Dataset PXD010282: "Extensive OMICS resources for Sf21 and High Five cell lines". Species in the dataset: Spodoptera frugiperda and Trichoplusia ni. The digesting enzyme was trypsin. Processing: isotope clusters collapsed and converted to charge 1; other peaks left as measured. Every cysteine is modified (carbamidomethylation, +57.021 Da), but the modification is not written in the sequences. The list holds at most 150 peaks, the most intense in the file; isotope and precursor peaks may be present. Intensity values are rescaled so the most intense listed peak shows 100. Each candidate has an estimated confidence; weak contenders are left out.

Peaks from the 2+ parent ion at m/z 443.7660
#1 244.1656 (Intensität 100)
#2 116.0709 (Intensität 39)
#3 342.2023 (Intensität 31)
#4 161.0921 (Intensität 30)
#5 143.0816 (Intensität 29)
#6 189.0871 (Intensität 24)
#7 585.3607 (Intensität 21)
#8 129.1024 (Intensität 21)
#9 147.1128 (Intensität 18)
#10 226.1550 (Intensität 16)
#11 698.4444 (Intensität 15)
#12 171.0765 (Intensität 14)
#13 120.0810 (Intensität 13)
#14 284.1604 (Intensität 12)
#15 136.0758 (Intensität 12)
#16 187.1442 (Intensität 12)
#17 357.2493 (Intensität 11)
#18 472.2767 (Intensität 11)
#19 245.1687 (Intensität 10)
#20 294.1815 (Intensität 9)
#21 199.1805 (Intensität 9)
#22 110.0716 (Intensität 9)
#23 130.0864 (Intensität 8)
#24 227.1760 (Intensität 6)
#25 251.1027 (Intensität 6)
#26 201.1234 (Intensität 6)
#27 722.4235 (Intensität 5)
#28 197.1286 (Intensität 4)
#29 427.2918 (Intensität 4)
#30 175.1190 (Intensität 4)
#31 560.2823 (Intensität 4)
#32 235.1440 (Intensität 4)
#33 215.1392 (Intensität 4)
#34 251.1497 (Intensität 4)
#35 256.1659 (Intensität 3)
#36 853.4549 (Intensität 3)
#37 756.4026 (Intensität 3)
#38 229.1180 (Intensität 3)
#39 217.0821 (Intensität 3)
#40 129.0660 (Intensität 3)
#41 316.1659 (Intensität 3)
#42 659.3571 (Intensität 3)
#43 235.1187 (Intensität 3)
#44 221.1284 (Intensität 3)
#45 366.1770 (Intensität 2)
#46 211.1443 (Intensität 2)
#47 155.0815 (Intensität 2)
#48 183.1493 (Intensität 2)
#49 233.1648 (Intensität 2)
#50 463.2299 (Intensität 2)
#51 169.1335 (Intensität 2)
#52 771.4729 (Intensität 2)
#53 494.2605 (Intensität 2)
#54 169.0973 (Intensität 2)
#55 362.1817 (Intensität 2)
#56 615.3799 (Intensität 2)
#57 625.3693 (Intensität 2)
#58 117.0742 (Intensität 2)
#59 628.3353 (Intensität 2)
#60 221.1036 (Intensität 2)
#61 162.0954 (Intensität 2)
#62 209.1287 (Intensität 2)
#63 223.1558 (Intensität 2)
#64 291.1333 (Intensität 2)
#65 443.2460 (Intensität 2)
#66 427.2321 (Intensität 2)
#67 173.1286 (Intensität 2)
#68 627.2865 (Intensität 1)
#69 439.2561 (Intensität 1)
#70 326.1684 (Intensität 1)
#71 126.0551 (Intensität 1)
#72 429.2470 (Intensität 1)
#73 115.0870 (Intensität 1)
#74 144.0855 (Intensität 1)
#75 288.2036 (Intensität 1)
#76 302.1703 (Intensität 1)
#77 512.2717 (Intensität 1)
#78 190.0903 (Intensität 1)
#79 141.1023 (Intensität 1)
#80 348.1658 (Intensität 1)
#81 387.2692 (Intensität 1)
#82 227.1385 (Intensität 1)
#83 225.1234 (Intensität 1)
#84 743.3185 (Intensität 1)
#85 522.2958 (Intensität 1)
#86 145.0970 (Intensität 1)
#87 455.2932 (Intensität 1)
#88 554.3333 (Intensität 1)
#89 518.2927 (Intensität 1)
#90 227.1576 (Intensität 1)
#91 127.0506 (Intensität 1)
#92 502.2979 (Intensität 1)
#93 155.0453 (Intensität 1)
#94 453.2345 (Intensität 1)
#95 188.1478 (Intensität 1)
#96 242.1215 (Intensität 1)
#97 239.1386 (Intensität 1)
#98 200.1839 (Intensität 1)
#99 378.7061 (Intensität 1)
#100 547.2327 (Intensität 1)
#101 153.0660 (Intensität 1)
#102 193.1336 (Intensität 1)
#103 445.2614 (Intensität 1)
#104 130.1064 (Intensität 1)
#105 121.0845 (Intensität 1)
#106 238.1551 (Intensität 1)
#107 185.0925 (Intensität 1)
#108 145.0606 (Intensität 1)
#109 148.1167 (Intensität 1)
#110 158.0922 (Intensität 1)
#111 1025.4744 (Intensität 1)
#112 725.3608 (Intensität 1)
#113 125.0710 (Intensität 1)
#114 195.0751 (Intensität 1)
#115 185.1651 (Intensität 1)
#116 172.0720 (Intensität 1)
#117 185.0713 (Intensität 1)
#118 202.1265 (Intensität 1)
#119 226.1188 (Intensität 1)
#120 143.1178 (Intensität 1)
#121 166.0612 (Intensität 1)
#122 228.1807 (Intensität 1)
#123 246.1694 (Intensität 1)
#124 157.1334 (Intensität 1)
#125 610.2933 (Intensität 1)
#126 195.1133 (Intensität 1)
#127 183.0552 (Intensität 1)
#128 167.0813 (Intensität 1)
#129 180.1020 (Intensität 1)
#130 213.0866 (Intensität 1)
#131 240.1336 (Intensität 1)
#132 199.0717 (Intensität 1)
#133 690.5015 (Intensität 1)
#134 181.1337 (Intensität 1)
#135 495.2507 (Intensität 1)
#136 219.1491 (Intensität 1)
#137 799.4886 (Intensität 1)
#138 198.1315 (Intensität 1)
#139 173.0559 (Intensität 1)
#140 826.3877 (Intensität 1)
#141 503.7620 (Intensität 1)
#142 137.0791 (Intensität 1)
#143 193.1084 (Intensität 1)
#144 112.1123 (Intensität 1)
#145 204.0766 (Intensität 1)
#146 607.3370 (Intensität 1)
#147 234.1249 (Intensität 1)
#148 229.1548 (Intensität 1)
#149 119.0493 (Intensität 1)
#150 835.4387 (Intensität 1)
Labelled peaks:
* 147.11 = y1 +K
* 244.17 = y2 +P
* 357.25 = y3 +I
* 472.28 = y4 +D
* 585.36 = y5 +L
* 698.44 = y6 +L
* 799.49 = y7 +T
* 189.09 = b2 +ST
* 302.17 = b3 +L
* 129.10 = y1-H2O
* 130.09 = y1-NH3
* 226.16 = y2-H2O
* 227.14 = y2-NH3
* 171.08 = b2-H2O
* 284.16 = b3-H2O
* 512.27 = b5-H2O
* 161.09 = a2
* 183.15 = internal IP-CO
* 187.14 = internal TL-CO
* 197.13 = internal TL-H2O
* 199.18 = internal LL-CO
* 201.12 = internal LD-CO
* 211.14 = internal IP
* 215.14 = internal TL
* 227.18 = internal LL
* 229.12 = internal LD
* 326.17 = internal DIP
* 342.20 = internal LLD
* 439.26 = internal LDIP
* 130.11 = y1-H2O isotope
* 148.12 = y1 isotope
* 162.10 = a2 isotope
* 188.15 = internal TL-CO isotope
* 190.09 = b2 isotope
* 198.13 = internal TL-H2O isotope
* 200.18 = internal LL-CO isotope
* 202.13 = internal LD-CO isotope
* 227.16 = y2-H2O isotope
* 228.18 = internal LL isotope
* 245.17 = y2 isotope
* 246.17 = y2 2nd isotope
Proposed sequence: STLLDIPK
Est. probability: 0.99
Molecular formula: C40H71N9O13 | Calculated mass: 885.5171 Da | Precursor mass error: +0.4 ppm | Bond coverage: 7 of 7 | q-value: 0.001 | Taxon: Spodoptera frugiperda | Residues whose order the peaks leave open: none